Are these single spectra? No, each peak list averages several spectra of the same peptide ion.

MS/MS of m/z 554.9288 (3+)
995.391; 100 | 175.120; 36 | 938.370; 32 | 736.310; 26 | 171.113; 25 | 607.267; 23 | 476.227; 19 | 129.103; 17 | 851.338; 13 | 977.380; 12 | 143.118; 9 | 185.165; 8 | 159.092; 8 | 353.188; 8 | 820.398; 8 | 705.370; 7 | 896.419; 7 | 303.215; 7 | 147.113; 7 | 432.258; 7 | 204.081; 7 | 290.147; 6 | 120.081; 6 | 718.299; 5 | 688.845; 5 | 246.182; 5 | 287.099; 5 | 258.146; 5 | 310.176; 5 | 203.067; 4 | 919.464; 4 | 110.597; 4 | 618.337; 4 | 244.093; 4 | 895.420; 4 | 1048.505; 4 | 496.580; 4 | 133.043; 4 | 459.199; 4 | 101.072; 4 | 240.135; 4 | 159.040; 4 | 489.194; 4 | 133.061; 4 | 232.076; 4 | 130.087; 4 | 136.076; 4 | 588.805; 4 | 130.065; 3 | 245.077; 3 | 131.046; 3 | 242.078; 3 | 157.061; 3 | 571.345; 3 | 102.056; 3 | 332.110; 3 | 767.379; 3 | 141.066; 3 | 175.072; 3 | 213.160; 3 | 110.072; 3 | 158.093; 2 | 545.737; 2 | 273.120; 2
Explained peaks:
- y1, 175.12
- y2, 303.22
- y3, 432.26
- y4, 618.34
- y5, 705.37
- y5++, 353.19
- y6, 820.40
- y7, 919.46
- y8, 1048.51
- y9++, 588.81
- y11++, 688.85
- b1, 159.04
- b2, 287.10
- y1-NH3, 158.09
- b10-H2O++, 607.27
- a1, 131.05
- Q immonium, 101.07
- E immonium, 102.06
- W immonium, 159.09
Suggested sequence: [+43.0058]-DQAEKEVDSWEKR
Certainty: 0.99
Elemental formula: C69H107N21O27; Theoretical neutral mass: 1661.7645 Da; Explained intensity: 27%; Stretches of unproven order: A3-E4

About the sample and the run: Sample origin: Escherichia coli. Frag. method: HCD.